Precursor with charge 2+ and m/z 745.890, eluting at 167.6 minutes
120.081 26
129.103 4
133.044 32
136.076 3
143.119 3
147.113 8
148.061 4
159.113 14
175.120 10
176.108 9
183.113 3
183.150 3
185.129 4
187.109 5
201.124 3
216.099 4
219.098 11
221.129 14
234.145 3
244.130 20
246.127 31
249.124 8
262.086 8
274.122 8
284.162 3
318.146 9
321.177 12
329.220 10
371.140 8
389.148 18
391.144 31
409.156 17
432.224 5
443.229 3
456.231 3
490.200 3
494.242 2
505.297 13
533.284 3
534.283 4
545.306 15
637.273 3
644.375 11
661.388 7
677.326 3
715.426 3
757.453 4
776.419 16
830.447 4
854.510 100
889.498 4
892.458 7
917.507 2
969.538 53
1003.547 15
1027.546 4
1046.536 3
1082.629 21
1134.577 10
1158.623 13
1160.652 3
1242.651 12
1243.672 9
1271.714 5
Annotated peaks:
y_1: 175.120
y_3: 432.224
y_4: 545.306
y_5: 644.375
y_6: 757.453
y_7: 854.510
y_8: 969.538
y_9: 1082.629
y_10: 1242.651
b_2: 249.124
b_3: 409.156
b_5: 637.273
b_3-H2O: 391.144
a_2: 221.129
int. C[Carbamidomethyl]I-CO: 246.127
int. TC[Carbamidomethyl]: 262.086
int. C[Carbamidomethyl]I: 274.122
int. C[Carbamidomethyl]ID: 389.148
int. TC[Carbamidomethyl]ID: 490.200
imm F: 120.081
imm C(cam): 133.044
Best hit: FTC[Carbamidomethyl]IDPIVLQER
Match probability: 99%
Modifications: carbamidomethylation on C3
Calculated monoisotopic mass: 1489.7599 Da
Intensity explained: 61%
Protein: 1-phosphatidylinositol 3-phosphate 5-kinase (PIKFYVE, Q9Y2I7)
Protein positions: 721-732
Organism: Homo sapiens
Observed mass: 1489.765 Da

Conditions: In terms of species, the sample is from Homo sapiens. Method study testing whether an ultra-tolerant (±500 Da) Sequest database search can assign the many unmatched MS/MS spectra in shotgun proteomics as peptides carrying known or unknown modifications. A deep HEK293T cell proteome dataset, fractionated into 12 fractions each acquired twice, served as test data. Proteins were digested with trypsin. Precursors were fragmented using HCD.